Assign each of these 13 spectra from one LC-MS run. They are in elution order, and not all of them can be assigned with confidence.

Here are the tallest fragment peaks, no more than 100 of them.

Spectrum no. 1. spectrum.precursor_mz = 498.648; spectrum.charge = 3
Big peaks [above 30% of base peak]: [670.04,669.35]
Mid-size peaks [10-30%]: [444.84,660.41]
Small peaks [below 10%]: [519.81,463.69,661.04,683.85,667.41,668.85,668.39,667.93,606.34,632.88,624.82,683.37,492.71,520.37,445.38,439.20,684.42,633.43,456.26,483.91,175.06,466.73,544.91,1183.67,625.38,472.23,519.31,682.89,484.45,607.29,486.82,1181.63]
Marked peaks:
- y4, 456.26
- y5^2 +K(+304.21), 444.84
- b3 +(+304.21)-TAE, 606.34
- b4^2 +K(+304.21), 519.81
- b6^2 +PL, 624.82
- b7^2 +A, 660.41
- y4-NH3, 439.20
- prec-H2O^3, 492.71
- b3 13C, 607.29
Best match: (+304.21)-TAEK(+304.21)PLAR (confidence 0.90)
Chemical formula: C54[13C]14H118N14[15N]4O18 | Protein's organism: Streptomyces formicae | Order taken from the database: T1-E3, P5-L6

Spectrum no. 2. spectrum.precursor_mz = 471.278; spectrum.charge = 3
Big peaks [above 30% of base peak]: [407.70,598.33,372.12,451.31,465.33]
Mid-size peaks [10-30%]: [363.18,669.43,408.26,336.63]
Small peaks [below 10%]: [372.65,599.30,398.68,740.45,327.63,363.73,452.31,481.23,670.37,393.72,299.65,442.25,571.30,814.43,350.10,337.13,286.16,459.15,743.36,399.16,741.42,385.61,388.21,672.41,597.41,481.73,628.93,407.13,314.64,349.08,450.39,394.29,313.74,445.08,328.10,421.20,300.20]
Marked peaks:
- y1 +K(+304.21), 451.31
- y2 +F, 598.33
- y2^2, 299.65
- y3 +A, 669.43
- y4 +A, 740.45
- b1 +(+304.21)-H, 442.25
- b2 +E, 571.30
- b2^2, 286.16
- b3^2 +T, 336.63
- b4 +A, 743.36
- b4^2, 372.12
- b5 +A, 814.43
- b5^2, 407.70
- b6^2 +F, 481.23
- b4-H2O^2, 363.18
- b5-H2O^2, 398.68
- prec-H2O^3, 465.33
- y1 13C, 452.31
- y2 13C, 599.30
- y3 13C, 670.37
- y4 13C, 741.42
Best match: (+304.21)-HETAAFK(+304.21) (confidence 0.99)
Chemical formula: C52[13C]14H104N12[15N]4O17 | Protein's organism: Streptomyces formicae | Order taken from the database: none

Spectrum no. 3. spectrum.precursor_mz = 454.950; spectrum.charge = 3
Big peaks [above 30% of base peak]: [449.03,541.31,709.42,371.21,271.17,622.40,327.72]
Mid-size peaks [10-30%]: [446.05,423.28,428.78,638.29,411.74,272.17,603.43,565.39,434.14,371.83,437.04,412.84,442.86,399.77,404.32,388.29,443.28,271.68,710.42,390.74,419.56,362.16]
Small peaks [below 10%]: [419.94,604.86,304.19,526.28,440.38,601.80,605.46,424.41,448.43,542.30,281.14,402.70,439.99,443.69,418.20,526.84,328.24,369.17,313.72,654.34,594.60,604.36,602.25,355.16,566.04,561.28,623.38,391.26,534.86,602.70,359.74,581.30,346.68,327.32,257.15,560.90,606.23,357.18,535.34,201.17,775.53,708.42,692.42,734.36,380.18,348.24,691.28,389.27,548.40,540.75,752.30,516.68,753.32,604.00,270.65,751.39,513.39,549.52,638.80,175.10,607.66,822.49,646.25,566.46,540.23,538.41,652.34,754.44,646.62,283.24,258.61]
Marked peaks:
- y2 +NK(+304.21), 565.39
- y3 +G, 622.40
- y4 +S, 709.42
- y5 +L, 822.49
- y5^2, 411.74
- b1 +(+304.21)-V, 404.32
- b2 +H, 541.31
- b2^2, 271.17
- b3 +L, 654.34
- b3^2, 327.72
- b4^2 +S, 371.21
- b5^2 +G, 399.77
- y2-NH3, 548.40
- b5-H2O^2, 390.74
- a2, 513.39
- prec-H2O^3, 449.03
- b2 13C, 542.30
- y3 13C, 623.38
- y4 13C, 710.42
Best match: (+304.21)-VHLSGNK(+304.21) (confidence 0.99)
Chemical formula: C48[13C]14H105N13[15N]4O16 | Protein's organism: Streptomyces formicae | Order taken from the database: N6-K7

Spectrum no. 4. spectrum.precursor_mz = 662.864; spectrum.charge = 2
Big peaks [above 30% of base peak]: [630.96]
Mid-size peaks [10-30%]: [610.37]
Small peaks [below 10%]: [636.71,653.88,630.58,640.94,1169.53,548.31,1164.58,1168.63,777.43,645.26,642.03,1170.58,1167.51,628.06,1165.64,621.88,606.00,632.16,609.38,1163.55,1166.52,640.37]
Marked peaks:
- y6, 630.58
- b3 +(+304.21)-AGD, 548.31
- prec-H2O^2, 653.88
Best match: (+304.21)-AGDM(+15.99)ATVLAR (confidence 0.60); another sequence or form (confidence 0.40)

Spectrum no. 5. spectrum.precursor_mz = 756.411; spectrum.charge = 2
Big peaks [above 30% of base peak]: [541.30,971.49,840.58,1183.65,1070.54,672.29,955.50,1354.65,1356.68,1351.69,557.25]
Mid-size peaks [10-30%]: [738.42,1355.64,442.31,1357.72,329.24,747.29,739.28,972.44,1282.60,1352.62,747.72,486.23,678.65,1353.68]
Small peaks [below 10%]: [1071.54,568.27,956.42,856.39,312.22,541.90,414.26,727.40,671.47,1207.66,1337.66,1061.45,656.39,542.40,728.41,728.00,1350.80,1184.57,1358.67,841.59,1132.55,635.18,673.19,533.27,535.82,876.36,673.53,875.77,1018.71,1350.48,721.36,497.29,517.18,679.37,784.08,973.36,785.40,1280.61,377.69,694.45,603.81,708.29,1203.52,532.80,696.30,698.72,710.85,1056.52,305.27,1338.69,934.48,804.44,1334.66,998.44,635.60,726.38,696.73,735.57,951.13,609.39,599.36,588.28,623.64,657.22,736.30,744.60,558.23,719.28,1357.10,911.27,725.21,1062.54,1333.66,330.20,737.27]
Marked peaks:
- y3 +PGR, 329.24
- y5 +VI, 541.30
- y6 +D, 656.39
- y7 +A, 727.40
- y8 +L, 840.58
- y9 +D, 955.50
- y10 +D, 1070.54
- b2 +(+304.21)-HD, 557.25
- b3 +D, 672.29
- b4 +L, 785.40
- b5 +A, 856.39
- b6 +D, 971.49
- b6^2, 486.23
- b8 +VI, 1183.65
- b9 +P, 1280.61
- b10 +G, 1337.66
- y3-NH3, 312.22
- a1, 414.26
- y4 or b1, 442.31
- prec-H2O^2, 747.29
- b2 13C, 558.23
- y6 13C, 657.22
- b3 13C, 673.19
- y8 13C, 841.59
- y9 13C, 956.42
- b6 13C, 972.44
- y10 13C, 1071.54
- b8 13C, 1184.57
- b10 13C, 1338.69
Best match: (+304.21)-HDDLADVIPGR (confidence 0.99)
Chemical formula: C59[13C]7H107N17[15N]2O21 | Protein's organism: Streptomyces formicae | Order taken from the database: V7-I8

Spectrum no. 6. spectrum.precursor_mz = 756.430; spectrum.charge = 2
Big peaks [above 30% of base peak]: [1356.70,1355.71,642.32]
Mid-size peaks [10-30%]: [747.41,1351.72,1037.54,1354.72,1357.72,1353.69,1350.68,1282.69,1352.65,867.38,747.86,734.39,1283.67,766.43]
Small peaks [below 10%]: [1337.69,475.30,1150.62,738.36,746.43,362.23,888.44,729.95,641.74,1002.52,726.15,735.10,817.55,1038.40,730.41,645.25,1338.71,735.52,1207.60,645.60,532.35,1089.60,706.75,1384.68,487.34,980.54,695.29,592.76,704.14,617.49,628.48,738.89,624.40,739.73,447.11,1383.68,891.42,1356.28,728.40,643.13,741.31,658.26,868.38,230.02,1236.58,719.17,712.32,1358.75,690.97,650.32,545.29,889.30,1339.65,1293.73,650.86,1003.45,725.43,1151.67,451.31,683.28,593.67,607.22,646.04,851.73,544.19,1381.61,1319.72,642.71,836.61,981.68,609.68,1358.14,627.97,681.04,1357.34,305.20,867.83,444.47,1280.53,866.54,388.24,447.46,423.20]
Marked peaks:
- y3 +FTR, 423.20
- y5 +NS, 624.40
- y6 +A, 695.29
- y7 +A, 766.43
- y8 +T, 867.38
- y9 +L, 980.54
- y10 +G, 1037.54
- y11 +L, 1150.62
- b1 +(+304.21)-G, 362.23
- b2 +L, 475.30
- b3 +G, 532.35
- b5 +LT, 746.43
- b6 +A, 817.55
- b7 +A, 888.44
- b8 +N, 1002.52
- b9 +S, 1089.60
- b10 +F, 1236.58
- b11 +T, 1337.69
- b5-H2O, 728.40
- b11-H2O, 1319.72
- a4, 617.49
- prec-H2O^2, 747.41
- b7 13C, 889.30
- y9 13C, 981.68
- b8 13C, 1003.45
- y10 13C, 1038.40
- y11 13C, 1151.67
- b11 13C, 1338.71
Best match: (+304.21)-GLGLTAANSFTR (confidence 0.99)
Chemical formula: C60[13C]7H111N17[15N]2O20 | Protein's organism: Streptomyces formicae | Order taken from the database: none

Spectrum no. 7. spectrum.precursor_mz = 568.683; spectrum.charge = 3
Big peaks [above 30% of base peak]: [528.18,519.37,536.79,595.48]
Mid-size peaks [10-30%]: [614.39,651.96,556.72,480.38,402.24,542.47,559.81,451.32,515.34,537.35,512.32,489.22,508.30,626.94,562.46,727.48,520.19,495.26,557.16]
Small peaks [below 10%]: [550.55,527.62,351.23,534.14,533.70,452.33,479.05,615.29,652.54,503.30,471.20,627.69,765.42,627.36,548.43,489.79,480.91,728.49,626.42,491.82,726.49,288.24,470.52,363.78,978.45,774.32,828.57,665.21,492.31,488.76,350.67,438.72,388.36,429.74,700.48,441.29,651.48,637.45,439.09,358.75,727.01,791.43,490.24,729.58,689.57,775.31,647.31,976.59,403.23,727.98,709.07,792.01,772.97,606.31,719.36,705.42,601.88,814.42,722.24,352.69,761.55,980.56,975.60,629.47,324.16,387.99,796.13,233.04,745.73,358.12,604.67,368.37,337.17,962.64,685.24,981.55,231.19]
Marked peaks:
- y2 +IR, 288.24
- y3 +N, 402.24
- y4 +L, 515.34
- y6 +LV, 727.48
- y7 +T, 828.57
- b3 +(+304.21)-ATA, 548.43
- b4 +V, 647.31
- b8^2, 489.22
- b10^2 +LV, 595.48
- b11^2 +L, 651.96
- b8-H2O^2, 480.38
- b9-H2O^2, 536.79
- y5 or y12^2, 614.39
- y3 13C, 403.23
Best match: (+304.21)-ATAVGATTLVLNIR (confidence 0.90)
Chemical formula: C69[13C]7H135N19[15N]2O22 | Protein's organism: Streptomyces formicae | Order taken from the database: A1-A3, G5-T7, L9-V10, I13-R14

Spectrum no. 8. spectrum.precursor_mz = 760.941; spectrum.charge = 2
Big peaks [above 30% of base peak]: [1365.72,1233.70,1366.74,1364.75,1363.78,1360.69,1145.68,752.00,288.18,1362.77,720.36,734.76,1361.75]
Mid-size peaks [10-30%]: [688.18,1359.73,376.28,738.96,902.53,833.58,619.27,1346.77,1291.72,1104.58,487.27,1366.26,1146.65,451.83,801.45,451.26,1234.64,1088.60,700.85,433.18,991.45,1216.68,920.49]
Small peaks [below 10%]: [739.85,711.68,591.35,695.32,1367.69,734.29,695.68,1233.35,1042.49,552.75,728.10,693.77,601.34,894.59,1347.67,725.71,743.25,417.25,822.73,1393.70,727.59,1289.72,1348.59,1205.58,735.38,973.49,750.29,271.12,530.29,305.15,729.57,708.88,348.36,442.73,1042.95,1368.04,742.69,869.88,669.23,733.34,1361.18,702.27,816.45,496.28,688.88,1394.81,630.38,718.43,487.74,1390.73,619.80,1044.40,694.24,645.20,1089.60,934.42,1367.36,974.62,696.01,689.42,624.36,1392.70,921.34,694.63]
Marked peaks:
- y2 +LR, 288.18
- y3 +E, 417.25
- y4 +L, 530.29
- y7 +ISA, 801.45
- y8 +T, 902.53
- y8^2, 451.83
- y9 +W, 1088.60
- y10 +G, 1145.68
- b1 +(+304.21)-A, 376.28
- b2 +G, 433.18
- b3 +W, 619.27
- b4 +T, 720.36
- b5 +I, 833.58
- b6 +S, 920.49
- b7 +A, 991.45
- b8 +L, 1104.58
- b9 +E, 1233.70
- b10 +L, 1346.77
- y2-NH3, 271.12
- b7-H2O, 973.49
- a3, 591.35
- prec-H2O^2, 752.00
- b6 13C, 921.34
- b7-H2O 13C, 974.62
- y9 13C, 1089.60
- y10 13C, 1146.65
- b9 13C, 1234.64
- b10 13C, 1347.67
Best match: (+304.21)-AGWTISALELR (confidence 0.99)
Chemical formula: C63[13C]7H114N16[15N]2O19 | Protein's organism: Streptomyces formicae | Order taken from the database: none

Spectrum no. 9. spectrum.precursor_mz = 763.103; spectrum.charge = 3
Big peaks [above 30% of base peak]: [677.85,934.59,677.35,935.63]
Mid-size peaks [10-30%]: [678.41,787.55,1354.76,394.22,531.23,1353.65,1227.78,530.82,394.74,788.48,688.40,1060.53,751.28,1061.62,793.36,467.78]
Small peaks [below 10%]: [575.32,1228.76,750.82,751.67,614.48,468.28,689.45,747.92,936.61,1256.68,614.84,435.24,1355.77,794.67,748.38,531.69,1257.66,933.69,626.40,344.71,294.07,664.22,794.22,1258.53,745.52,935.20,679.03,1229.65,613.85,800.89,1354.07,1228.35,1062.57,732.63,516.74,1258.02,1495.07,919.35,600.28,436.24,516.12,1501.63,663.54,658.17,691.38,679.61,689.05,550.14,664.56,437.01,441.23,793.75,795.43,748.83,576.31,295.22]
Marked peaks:
- y3 +PYR, 435.24
- y6 +PFN, 793.36
- y9 +PGL, 1060.53
- y9^2, 530.82
- y11 +PV, 1256.68
- y12 +P, 1353.65
- y12^2, 677.85
- y13^2 +F, 751.28
- y14^2 +V, 800.89
- b4, 575.32
- b5 +L, 688.40
- b5^2, 344.71
- b6^2 +V, 394.22
- b7 +F, 934.59
- b7^2, 467.78
- b10 +PPV, 1227.78
- b10^2, 614.48
- b13^2 +PGL, 747.92
- b6 or b14-H2O^2, 787.55
- y3 13C, 436.24
- b4 13C, 576.31
- y11 13C, 1257.66
Best match: (+304.21)-AAGALVFPPVPGLPFNPYR (confidence 0.90)
Chemical formula: C105[13C]7H168N24[15N]2O25 | Protein's organism: Streptomyces formicae | Order taken from the database: A1-A4, P9-V10, P11-L13, P14-N16, P17-R19

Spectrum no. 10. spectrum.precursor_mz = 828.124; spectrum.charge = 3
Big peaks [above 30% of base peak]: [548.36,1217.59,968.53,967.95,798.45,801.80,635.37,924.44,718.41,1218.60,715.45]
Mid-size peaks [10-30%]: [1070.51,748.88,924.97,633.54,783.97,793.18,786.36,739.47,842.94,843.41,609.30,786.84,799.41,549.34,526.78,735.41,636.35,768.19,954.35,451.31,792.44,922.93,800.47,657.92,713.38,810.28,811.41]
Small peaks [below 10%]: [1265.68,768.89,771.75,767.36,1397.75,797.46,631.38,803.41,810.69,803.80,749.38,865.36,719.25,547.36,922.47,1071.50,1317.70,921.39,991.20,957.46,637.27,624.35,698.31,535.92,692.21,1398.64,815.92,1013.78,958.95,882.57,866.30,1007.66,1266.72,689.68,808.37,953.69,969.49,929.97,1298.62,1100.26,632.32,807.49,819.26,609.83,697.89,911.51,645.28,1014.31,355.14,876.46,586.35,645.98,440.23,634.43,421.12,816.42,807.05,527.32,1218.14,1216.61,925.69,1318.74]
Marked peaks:
- y1 +K(+304.21), 451.31
- y2 +P, 548.36
- y3 +S, 635.37
- y4 +Y, 798.45
- y5 +I, 911.51
- y6 +G, 968.53
- y9 +PSL, 1265.68
- y9^2, 633.54
- y12^2 +SLF, 807.05
- b6, 957.46
- b7 +L, 1070.51
- b8 +F, 1217.59
- b8^2, 609.30
- b9^2 +P, 657.92
- b12^2 +SLG, 786.36
- b13^2 +I, 842.94
- b14^2 +Y, 924.44
- b15^2 +S, 967.95
- b11-H2O^2, 748.88
- a4, 713.38
- y2 13C, 549.34
- y3 13C, 636.35
- y4 13C, 799.41
- y6 13C, 969.49
- b7 13C, 1071.50
- y9 13C, 1266.72
Best match: (+304.21)-TFGMESLFPSLGIYSPK(+304.21) (confidence 0.99)
Chemical formula: C104[13C]14H182N20[15N]4O31S | Order taken from the database: T1-E5, S10-L11

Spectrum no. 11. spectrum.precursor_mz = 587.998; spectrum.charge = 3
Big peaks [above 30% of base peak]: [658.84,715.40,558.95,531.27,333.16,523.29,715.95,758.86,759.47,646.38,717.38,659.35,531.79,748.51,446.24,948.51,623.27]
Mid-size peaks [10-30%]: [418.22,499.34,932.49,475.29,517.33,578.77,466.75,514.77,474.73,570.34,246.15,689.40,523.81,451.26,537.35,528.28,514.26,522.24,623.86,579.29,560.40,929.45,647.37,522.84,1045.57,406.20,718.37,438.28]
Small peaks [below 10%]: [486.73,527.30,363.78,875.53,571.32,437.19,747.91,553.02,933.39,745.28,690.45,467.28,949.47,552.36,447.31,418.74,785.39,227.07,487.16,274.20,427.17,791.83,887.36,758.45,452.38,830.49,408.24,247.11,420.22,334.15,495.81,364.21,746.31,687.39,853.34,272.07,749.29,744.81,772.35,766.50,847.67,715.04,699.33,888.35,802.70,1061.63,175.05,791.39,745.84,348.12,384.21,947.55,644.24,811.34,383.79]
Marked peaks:
- y1 +R, 175.05
- y2 +A, 246.15
- y3 +S, 333.16
- y4 +L, 446.24
- y5 +A, 517.33
- y6 +E, 646.38
- y7 +A, 717.38
- y8 +I, 830.49
- y10^2 +WG, 537.35
- y12^2 +DV, 644.24
- b1 +(+304.21)-L, 418.22
- b2 +G, 475.29
- b4 +DV, 689.40
- b5 +W, 875.53
- b6 +G, 932.49
- b7 +I, 1045.57
- b7^2, 523.29
- b8^2 +A, 558.95
- b9^2 +E, 623.27
- b10^2 +A, 658.84
- b11^2 +L, 715.40
- b12^2 +S, 758.86
- y7-H2O, 699.33
- y10-H2O^2, 528.28
- b7-H2O^2, 514.26
- y6 13C, 647.37
- b4 13C, 690.45
- y7 13C, 718.37
- b6 13C, 933.39
Best match: (+304.21)-LGDVWGIAEALSAR (confidence 0.99)
Chemical formula: C73[13C]7H129N19[15N]2O23 | Protein's organism: Streptomyces formicae | Order taken from the database: D3-V4

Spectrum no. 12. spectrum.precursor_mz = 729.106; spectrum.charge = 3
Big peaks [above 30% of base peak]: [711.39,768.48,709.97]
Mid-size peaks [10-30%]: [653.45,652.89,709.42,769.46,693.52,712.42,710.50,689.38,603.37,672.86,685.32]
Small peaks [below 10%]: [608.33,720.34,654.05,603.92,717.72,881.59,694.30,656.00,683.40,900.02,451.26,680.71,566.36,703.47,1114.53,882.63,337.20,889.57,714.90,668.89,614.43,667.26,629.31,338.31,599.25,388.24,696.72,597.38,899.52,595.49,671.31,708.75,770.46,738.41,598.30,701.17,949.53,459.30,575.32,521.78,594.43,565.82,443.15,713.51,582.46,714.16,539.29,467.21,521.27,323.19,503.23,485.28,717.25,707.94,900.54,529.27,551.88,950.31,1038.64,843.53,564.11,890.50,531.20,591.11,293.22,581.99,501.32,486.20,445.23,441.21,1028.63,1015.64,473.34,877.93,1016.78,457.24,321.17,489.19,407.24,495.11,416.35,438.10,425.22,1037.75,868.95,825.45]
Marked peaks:
- y3 +VNR, 388.24
- y4 +I, 501.32
- y6 +PL, 711.39
- y7 +G, 768.48
- y8 +L, 881.59
- b4, 703.47
- b5 +W, 889.57
- b9^2, 603.37
- b10^2 +V, 652.89
- b11^2 +L, 709.42
- y6-H2O, 693.52
- b4-H2O, 685.32
- y6 13C, 712.42
- y7 13C, 769.46
- b5 13C, 890.50
Best match: (+304.21)-LLTAWSTAGVLGPLIVNR (confidence 0.99)
Chemical formula: C95[13C]7H170N24[15N]2O26 | Protein's organism: Streptomyces formicae | Order taken from the database: L1-A4, S6-G9, P13-L14, V16-R18

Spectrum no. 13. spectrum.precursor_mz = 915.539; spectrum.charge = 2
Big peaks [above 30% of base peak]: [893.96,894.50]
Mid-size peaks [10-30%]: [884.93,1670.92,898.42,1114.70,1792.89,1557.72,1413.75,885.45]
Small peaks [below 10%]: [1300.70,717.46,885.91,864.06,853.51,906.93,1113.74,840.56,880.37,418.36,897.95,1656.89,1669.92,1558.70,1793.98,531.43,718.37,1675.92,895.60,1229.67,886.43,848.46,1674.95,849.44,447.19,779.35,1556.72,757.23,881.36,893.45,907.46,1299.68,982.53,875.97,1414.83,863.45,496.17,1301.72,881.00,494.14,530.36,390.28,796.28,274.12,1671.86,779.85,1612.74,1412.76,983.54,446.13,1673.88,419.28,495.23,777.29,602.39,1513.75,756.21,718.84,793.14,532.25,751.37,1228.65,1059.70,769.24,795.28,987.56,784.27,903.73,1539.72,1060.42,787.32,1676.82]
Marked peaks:
- y4, 530.36
- y7 +ILE, 885.45
- y8 +P, 982.53
- y9 +M, 1113.74
- y11 +AD, 1299.68
- b1 +(+304.21)-L, 418.36
- b2 +I, 531.43
- b4 +AD, 717.46
- b5 +M, 848.46
- b9, 1300.70
- b10 +L, 1413.75
- b1 13C, 419.28
- b2 13C, 532.25
- b4 13C, 718.37
- y8 13C, 983.54
- b9 13C, 1301.72
- b10 13C, 1414.83
Best match: (+304.21)-LIADMPILELIER (confidence 0.90)
Chemical formula: C77[13C]7H145N17[15N]2O23S | Protein's organism: Streptomyces formicae | Order taken from the database: A3-D4, I7-E9, I11-R13

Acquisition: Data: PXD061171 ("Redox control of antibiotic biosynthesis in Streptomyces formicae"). The sample was prepared from Streptomyces formicae. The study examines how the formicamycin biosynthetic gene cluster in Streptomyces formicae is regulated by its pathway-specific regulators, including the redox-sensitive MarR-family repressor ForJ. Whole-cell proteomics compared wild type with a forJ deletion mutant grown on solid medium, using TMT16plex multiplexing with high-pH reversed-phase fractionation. Conditions of this sample: material: whole-cell biomass; medium: SFM agar; time: 5 days growth. The protease used was trypsin. Acquired on Orbitrap Eclipse with CID. MS2 resolution: low (0.5 m/z tolerance).